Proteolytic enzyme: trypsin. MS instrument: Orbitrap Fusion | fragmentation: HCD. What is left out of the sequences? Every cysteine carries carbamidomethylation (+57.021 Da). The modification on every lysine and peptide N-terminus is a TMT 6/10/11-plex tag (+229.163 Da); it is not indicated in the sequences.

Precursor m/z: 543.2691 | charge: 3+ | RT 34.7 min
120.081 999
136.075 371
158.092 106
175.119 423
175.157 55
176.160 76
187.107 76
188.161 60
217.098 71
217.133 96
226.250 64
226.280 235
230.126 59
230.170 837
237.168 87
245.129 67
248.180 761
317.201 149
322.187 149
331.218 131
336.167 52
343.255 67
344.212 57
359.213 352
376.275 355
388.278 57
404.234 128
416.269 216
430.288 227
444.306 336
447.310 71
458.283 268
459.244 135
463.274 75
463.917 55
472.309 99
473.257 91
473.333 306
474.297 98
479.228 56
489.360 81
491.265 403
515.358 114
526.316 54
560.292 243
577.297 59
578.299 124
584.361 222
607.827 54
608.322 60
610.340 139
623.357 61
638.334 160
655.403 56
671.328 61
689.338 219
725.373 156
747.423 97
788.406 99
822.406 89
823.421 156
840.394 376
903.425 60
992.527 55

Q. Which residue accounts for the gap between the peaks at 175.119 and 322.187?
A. It works out to 147.068, which fits phenylalanine (F) (residue mass 147.068).

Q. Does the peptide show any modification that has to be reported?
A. None to report.

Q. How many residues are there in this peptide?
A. Residues: 12.

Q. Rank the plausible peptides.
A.
1. SSSFSDVETHFR [firm, 99%]

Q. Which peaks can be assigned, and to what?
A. imm F 120.081, cleaved tag 230.170, y1 175.119, b3 491.265, b6 840.394, y4 560.292, y5 689.338, b4 638.334, b5 725.373, y2 322.187, b1 317.201, a4 610.340, y3 459.244, b2 404.234, y1-NH3 158.092, y6 788.406, b3-H2O 473.257, a3 463.274, y5-H2O 671.328, y7 903.425, y3++ 230.126, y5-H2O++ 336.167

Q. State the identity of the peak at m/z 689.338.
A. m/z 689.338 is assigned as y5, that is, the last 5 residues (ETHFR), charge 1+.

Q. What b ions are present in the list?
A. b1, b2, b3, b4, b5 and b6.

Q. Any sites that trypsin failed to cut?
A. No missed cleavages.